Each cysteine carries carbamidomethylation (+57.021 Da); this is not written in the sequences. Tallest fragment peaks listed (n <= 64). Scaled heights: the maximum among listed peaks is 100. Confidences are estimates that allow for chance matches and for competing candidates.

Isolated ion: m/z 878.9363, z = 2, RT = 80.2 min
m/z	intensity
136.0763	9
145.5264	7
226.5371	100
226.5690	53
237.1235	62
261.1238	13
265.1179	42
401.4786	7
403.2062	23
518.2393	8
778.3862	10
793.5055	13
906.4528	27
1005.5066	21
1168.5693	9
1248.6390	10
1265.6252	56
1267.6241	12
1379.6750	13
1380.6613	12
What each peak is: 403.21 is y4 | 518.24 is y5 | 778.39 is y7 | 906.45 is y8 | 1005.51 is y9 | 1168.57 is y10 | 1265.63 is y11 | 1379.68 is y12 | 265.12 is b2 | 237.12 is a2 | 261.12 is internal PY | 136.08 is Imm-Y
Likeliest peptide: TYINPYVQFIDGGNR
Estimated confidence: 0.99
Alternatives: -
Mods: none; Theoretical neutral mass: 1755.8580 Da; Precursor neutral mass: 1755.858 Da

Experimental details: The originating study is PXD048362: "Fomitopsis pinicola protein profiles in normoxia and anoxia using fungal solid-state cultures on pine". Sample species: Fomitopsis pinicola. Cleavage enzyme: trypsin. Instrument of acquisition: Orbitrap Exploris 480.